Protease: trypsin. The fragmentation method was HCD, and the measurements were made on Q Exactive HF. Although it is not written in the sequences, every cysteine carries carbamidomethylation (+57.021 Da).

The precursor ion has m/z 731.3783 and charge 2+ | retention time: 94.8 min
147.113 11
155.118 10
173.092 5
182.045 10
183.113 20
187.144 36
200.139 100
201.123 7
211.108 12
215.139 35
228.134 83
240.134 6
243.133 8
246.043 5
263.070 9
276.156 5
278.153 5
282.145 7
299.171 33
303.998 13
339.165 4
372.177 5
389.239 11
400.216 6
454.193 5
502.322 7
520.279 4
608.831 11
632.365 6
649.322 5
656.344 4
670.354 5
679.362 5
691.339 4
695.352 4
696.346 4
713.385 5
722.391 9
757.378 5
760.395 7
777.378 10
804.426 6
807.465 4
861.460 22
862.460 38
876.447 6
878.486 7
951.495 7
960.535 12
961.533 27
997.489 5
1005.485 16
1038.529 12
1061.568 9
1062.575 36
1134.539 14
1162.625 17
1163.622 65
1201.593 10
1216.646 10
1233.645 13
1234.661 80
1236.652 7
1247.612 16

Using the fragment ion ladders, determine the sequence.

A neutral mass of 1460.742 Da follows from the precursor at m/z 731.3783 with charge 2+.

y ladder as read from the C-terminus, with water plus a proton (19.018) as the base:
y1 147.113: +128.095 = K
y2 278.153: +131.040 = M
y4 520.279: +242.126 = perhaps E + L/I, or K + N (order unknown)
y5 649.322: +129.043 = E
y6 777.378: +128.056 = Q
y7 876.447: +99.069 = V
y8 1005.485: +129.038 = E
y9 1134.539: +129.054 = E
y10 1247.612: +113.073 = L/I
The gap from the last y ion to the whole peptide (MH+) is 214.14, which corresponds to perhaps L/I + T (order unknown)

So far the sequence reads [214.14]LEEVQE[242.126]MK, with masses in place of the unread parts. L = Leu or Ile.

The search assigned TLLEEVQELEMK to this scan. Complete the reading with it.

TL weighs 214.132, for the gap of 214.14.
LE weighs 242.127, for the gap of 242.126.
Peptide mass: 1460.743 Da (calculated).

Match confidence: 99%
Peaks accounted for: 147.113 = y_1 | 187.144 = a_2 | 215.139 = b_2 | 278.153 = y_2 | 520.279 = y_4 | 649.322 = y_5 | 777.378 = y_6 | 876.447 = y_7 | 1005.485 = y_8 | 1038.529 = b_9-17 | 1134.539 = y_9 | 1247.612 = y_10
Probably co-isolated: NLATTVTEEILEK/2 at m/z 730.90, with 228.134 = b_2 | 276.156 = y_2 | 299.171 = b_3 | 389.239 = y_3 | 400.216 = b_4 | 502.322 = y_4 | 861.460 = y_7 | 1061.568 = y_9 | 1162.625 = y_10